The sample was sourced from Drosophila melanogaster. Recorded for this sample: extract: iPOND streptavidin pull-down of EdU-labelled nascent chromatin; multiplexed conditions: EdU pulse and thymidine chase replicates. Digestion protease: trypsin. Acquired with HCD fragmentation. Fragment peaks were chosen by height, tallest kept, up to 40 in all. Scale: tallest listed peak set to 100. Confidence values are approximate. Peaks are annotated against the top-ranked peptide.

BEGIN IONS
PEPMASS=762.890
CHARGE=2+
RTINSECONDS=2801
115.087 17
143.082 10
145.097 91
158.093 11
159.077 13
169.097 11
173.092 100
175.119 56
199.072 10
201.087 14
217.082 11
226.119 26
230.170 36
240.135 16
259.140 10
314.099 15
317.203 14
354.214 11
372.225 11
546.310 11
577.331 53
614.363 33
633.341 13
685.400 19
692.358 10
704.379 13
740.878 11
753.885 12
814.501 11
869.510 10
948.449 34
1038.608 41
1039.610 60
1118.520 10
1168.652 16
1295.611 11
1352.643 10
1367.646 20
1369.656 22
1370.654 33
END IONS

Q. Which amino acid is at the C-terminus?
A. R (arginine).

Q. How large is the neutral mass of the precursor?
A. Mass (neutral) 1523.765 Da, computed as (m/z − 1.00728) × 2.

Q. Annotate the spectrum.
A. 158.09 y1-NH3 | 175.12 y1 | 230.17 intact tag | 259.14 y2-NH3 | 317.20 b1 | 372.23 y3-NH3 | 546.31 b4 | 577.33 y5 | 633.34 b5 | 692.36 y6 | 704.38 b6 | 753.89 p-H2O(2+) | 948.45 b8 | 1118.52 b10-H2O

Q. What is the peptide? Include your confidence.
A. [TMT6plex]-SGATSAEDSTLTR - very high, 99%

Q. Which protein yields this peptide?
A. PHD and RING finger domain-containing protein 1 (Dmel\CG2926, Q9VNE0), residues 356 to 368 (not unique: other genes encoding it, 1).